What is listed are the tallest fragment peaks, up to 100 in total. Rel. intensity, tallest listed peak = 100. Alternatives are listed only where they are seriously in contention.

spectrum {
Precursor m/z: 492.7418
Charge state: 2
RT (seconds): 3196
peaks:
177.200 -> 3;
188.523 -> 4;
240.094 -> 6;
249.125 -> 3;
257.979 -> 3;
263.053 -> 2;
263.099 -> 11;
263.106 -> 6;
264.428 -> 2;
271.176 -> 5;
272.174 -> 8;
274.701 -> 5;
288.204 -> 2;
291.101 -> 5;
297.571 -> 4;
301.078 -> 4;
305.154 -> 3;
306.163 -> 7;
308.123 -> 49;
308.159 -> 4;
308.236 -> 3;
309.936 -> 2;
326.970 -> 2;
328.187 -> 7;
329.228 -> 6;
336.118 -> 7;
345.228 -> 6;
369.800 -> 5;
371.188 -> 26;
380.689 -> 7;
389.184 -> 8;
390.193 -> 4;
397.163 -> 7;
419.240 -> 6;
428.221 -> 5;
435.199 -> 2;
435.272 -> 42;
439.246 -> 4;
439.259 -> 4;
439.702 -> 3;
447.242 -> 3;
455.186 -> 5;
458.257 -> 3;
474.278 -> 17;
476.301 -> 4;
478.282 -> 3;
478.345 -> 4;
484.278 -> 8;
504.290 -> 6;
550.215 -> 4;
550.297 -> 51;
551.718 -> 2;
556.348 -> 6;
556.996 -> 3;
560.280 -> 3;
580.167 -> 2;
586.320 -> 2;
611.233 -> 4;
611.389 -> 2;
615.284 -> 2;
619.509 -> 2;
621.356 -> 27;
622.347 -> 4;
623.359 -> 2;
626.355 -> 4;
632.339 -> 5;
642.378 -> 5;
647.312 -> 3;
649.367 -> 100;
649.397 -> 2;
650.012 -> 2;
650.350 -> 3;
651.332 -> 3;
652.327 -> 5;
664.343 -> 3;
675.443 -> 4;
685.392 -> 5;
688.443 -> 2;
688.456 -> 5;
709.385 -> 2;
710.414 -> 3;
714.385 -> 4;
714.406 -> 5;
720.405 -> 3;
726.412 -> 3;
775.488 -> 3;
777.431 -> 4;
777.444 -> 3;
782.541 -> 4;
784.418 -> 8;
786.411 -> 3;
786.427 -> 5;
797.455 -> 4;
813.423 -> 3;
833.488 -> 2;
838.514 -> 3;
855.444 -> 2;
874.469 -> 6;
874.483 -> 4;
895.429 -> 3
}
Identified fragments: none
Assignment: no confident match
Neutral mass: 983.469 Da

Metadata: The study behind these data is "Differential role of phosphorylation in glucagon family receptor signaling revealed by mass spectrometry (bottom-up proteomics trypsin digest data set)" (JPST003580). Sample origin: Homo sapiens. Recorded for this sample: strain: FreeStyle 293-F; material: cells; treatment: glucagon (1-29); dose: 1 µM; time: 10 min. Protease for the digest: trypsin.